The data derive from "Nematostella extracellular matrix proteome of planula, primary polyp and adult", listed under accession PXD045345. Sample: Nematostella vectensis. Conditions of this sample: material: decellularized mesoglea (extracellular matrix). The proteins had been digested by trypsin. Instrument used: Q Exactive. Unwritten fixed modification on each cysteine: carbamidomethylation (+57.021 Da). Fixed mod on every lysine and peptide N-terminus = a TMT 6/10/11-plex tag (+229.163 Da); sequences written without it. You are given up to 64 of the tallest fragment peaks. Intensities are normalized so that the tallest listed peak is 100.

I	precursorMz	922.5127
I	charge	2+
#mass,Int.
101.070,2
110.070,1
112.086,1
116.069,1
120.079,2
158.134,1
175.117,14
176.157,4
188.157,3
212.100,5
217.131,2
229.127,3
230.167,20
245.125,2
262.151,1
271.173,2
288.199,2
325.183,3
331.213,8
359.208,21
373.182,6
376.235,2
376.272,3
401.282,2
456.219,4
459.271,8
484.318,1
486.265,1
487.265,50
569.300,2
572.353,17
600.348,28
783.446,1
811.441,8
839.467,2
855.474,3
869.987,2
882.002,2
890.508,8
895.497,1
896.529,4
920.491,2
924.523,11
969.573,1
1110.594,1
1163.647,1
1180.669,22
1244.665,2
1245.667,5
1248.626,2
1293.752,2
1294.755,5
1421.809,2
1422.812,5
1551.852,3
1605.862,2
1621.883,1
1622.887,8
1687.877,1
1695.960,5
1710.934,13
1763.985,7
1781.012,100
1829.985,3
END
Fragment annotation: y1 = 175.117, y2 = 288.199, y3 = 401.282, y7 = 920.491, y10 = 1244.665, b1 = 359.208, b2 = 487.265, b3 = 600.348, b5 = 811.441, b6 = 924.523, y2-17 = 271.173, y4-64 = 484.318, y8-64 = 969.573, y10-64 = 1180.669, y11-64 = 1293.752, y12-64 = 1421.809, a1 = 331.213, a2 = 459.271, a3 = 572.353, a5 = 783.446, a6 = 896.529, parent-64(2+) = 890.508, int. IPN = 325.183, int. PFQ = 373.182, int. IPFQ = 486.265, int. PNIPF = 569.300, immonium Q = 101.070, immonium R-17 = 112.086, immonium F = 120.079, cleaved tag = 230.167
Candidate: EQIPNIPFQM[Oxidation]LLR [99%]
Mods: oxidation on M10; Share of listed intensity explained: 55%; Neutral mass: 1843.011 Da